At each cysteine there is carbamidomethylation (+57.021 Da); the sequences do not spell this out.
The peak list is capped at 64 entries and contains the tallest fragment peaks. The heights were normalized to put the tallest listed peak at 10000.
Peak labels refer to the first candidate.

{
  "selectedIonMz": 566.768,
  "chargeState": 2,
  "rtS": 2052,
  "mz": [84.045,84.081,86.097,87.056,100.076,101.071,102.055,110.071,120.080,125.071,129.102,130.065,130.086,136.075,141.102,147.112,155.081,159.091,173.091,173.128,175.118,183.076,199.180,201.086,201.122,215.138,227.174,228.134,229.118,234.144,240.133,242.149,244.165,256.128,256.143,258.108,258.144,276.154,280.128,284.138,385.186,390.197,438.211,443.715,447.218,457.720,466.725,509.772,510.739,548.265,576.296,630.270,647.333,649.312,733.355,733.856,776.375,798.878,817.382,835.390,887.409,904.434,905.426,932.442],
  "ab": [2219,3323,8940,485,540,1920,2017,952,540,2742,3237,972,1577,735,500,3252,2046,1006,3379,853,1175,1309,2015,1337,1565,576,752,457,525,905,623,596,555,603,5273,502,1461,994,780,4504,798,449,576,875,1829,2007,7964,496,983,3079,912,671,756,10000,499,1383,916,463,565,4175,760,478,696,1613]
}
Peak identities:
- 84.045: E-H2O immonium
- 84.081: K-NH3 immonium
- 87.056: N immonium
- 102.055: a1
- 129.102: y1-H2O
- 130.086: y1-NH3
- 147.112: y1
- 159.091: W immonium
- 173.091: a2
- 183.076: b2-H2O
- 201.086: b2
- 256.143: int(PW-CO)
- 258.144: y2-H2O
- 276.154: y2
- 280.128: b3-H2O
- 284.138: int(PW)
- 385.186: int(PWT)
- 390.197: y3
- 447.218: y4
- 457.720: y8-H2O^2+
- 466.725: y8^2+
- 548.265: y5
- 649.312: y6
- 817.382: y7-H2O
- 835.390: y7
- 932.442: y8
Possible sequences: {"EAPWTTGNEK": "99%"}
Formula: C49H73N13O18
Intensity explained: 62%
Source protein: Vigilin (HDLBP, A0A671VJ82)
Residues: 1236-1245
Species: Sparus aurata
Neutral mass: 1131.521 Da

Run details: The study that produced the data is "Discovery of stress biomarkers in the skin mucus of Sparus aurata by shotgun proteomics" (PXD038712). Source species: Sparus aurata. Experimental condition: material: skin mucus; treatment: hypoxia. Digest: trypsin. For these measurements the instrument was Q Exactive.